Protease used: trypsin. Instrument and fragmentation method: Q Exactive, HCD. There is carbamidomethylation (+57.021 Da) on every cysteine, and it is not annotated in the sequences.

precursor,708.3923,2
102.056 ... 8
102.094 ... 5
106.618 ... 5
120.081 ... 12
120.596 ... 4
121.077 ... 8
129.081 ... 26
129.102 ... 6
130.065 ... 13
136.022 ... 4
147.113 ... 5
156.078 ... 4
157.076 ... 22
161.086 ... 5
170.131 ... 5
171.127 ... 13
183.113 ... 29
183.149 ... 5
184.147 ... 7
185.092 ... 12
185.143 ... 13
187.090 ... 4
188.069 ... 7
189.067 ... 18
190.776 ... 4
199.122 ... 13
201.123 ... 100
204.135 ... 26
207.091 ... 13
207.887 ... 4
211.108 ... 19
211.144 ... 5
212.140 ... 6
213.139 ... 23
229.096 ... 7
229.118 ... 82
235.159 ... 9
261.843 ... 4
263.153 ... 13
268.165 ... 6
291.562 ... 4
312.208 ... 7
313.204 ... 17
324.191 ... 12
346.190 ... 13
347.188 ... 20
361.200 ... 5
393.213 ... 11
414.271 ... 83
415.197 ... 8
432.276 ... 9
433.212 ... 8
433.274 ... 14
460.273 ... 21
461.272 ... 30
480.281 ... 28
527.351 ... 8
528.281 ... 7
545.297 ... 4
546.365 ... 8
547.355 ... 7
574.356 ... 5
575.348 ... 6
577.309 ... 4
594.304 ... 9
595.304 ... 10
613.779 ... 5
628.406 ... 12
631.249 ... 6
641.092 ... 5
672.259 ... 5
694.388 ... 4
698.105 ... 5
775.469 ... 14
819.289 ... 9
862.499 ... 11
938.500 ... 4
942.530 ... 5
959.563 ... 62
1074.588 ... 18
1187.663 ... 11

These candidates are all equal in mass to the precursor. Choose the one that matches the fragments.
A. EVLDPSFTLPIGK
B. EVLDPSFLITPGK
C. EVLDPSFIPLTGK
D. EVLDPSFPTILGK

Option A.

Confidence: very strong
Peak labels:
m/z 201.12: a2
m/z 414.27: y4
m/z 229.12: b2
m/z 959.56: y9
m/z 480.28: y9++
m/z 204.14: y2
m/z 211.11: b2-H2O
m/z 1074.59: y10
m/z 775.47: y7
m/z 628.41: y6
m/z 185.09: internal PS
m/z 324.19: b3-H2O
m/z 120.08: Imm-F
m/z 862.50: y8
m/z 1187.66: y11
m/z 102.06: a1
m/z 527.35: y5
m/z 268.17: internal PIG
m/z 129.10: y1-H2O
m/z 147.11: y1
m/z 183.15: internal LP-CO
m/z 942.53: y9-NH3
m/z 211.14: internal LP